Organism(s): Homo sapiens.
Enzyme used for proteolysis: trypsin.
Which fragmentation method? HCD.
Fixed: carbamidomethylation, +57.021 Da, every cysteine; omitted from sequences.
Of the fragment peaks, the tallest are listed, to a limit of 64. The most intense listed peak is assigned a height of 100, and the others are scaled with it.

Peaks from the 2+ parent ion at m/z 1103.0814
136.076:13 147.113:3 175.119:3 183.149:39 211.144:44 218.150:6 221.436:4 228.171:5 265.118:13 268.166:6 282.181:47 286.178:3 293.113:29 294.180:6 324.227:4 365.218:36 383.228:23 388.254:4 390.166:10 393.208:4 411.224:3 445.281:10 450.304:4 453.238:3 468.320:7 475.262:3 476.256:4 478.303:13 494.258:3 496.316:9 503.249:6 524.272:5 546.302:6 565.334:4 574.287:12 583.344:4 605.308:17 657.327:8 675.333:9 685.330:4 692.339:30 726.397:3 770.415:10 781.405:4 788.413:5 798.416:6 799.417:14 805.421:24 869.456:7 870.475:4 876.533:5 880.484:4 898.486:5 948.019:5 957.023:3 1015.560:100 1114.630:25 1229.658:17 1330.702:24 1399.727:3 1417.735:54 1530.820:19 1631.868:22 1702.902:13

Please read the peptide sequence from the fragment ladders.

In neutral form, the 2+ precursor at m/z 1103.0814 has a mass of 2204.148 Da.

From the C-terminus, the y series, with water plus one proton (19.018) as its origin:
y1 147.113: +128.095 = K
y2 218.150: +71.037 = A
y4 388.254: +170.104 = a gap, perhaps A + V, or G + L/I
y5 445.281: +57.027 = G
y6 605.308: +160.027 = C(+57.02)
y7 692.339: +87.031 = S
y8 805.421: +113.082 = L/I
y10 1015.560: +210.139 = a gap, perhaps L/I + P
y11 1114.630: +99.070 = V
y12 1229.658: +115.028 = D
y13 1330.702: +101.044 = T
y14 1417.735: +87.033 = S
y15 1530.820: +113.085 = L/I
y16 1631.868: +101.048 = T
y17 1702.902: +71.034 = A
Remainder from the last y ion to MH+: 502.25 = a gap that this step does not resolve

b series, read from the N-terminus, beginning at a proton (1.007):
b2 293.113: +292.106 = a gap, perhaps E + Y
b3 390.166: +97.053 = P
b4 503.249: +113.083 = L/I
b5 574.287: +71.038 = A
b6 675.333: +101.046 = T
b7 788.413: +113.080 = L/I

Together the steps give [gap 292.106]PLATLSTDV[gap 210.139]LSCG[gap 170.104]AK, with each open stretch written as its mass. Any L could be I.

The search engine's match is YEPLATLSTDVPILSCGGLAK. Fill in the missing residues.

292.106 Da is YE, whose residues add up to 292.106.
210.139 Da is PI, whose residues add up to 210.137.
170.104 Da is GL, whose residues add up to 170.106.
Peptide mass: 2204.140 Da (calculated).

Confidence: 0.99
Fragment ions: {"147.11": "y1", "218.15": "y2", "388.25": "y4", "445.28": "y5", "605.31": "y6", "692.34": "y7", "805.42": "y8", "1015.56": "y10", "1114.63": "y11", "1229.66": "y12", "1330.70": "y13", "1417.74": "y14", "1530.82": "y15", "1631.87": "y16", "1702.90": "y17", "957.02": "y19²⁺", "293.11": "b2", "390.17": "b3", "503.25": "b4", "574.29": "b5", "675.33": "b6", "788.41": "b7", "1399.73": "y14-H2O", "948.02": "y19-H2O²⁺", "657.33": "b6-H2O", "770.42": "b7-H2O", "265.12": "a2", "183.15": "internal-PL-CO", "211.14": "internal-PL", "268.17": "internal-LAT-H2O", "282.18": "internal-PLA", "286.18": "internal-LAT", "324.23": "internal-PIL", "383.23": "internal-PLAT", "411.22": "internal-EPLA", "496.32": "internal-PLATL", "583.34": "internal-PLATLS", "136.08": "imm Y"}